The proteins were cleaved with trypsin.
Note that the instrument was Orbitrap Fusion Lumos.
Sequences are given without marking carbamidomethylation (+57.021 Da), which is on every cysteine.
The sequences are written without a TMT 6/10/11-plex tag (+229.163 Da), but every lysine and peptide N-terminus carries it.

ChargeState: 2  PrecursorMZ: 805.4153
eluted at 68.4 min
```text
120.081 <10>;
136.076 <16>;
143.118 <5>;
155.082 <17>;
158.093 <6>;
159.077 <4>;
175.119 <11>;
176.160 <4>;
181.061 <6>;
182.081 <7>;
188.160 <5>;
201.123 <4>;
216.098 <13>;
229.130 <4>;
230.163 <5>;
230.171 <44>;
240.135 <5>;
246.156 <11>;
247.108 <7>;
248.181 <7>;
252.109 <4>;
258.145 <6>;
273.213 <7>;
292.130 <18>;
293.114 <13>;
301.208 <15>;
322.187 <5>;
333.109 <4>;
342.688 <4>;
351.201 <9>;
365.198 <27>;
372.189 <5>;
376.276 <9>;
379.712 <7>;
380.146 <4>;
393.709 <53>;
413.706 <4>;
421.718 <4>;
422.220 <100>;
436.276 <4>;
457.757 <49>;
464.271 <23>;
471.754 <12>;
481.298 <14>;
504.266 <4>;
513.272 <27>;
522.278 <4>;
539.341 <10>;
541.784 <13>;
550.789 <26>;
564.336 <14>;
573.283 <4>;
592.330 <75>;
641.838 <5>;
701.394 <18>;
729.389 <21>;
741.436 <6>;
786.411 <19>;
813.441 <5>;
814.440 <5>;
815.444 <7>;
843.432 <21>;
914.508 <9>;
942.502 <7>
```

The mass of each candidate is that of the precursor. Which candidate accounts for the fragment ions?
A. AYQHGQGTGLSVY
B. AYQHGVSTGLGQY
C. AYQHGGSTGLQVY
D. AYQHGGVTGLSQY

Answer: D
The matched b and y ions number 6 for A, 6 for B, 8 for C and 12 for D.

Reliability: 99%
Fragment ions: Y immonium = 136.076, internal TG = 159.077, y1 = 182.081, internal VT = 201.123, internal SQ = 216.098, intact tag = 230.171, internal GVT-H2O = 240.135, internal HGG = 252.109, internal GVT = 258.145, a1 = 273.213, y2-H2O = 292.130, y2-NH3 = 293.114, b1 = 301.208, y3-NH3 = 380.146, b6-NH3²⁺ = 413.706, b6²⁺ = 422.220, a2 = 436.276, b2 = 464.271, b7²⁺ = 471.754, b8-H2O²⁺ = 513.272, b8²⁺ = 522.278, b9-H2O²⁺ = 541.784, b9²⁺ = 550.789, a3 = 564.336, b3 = 592.330, b11-H2O²⁺ = 641.838, a4 = 701.394, b4 = 729.389, b5 = 786.411, b6 = 843.432, a7 = 914.508, b7 = 942.502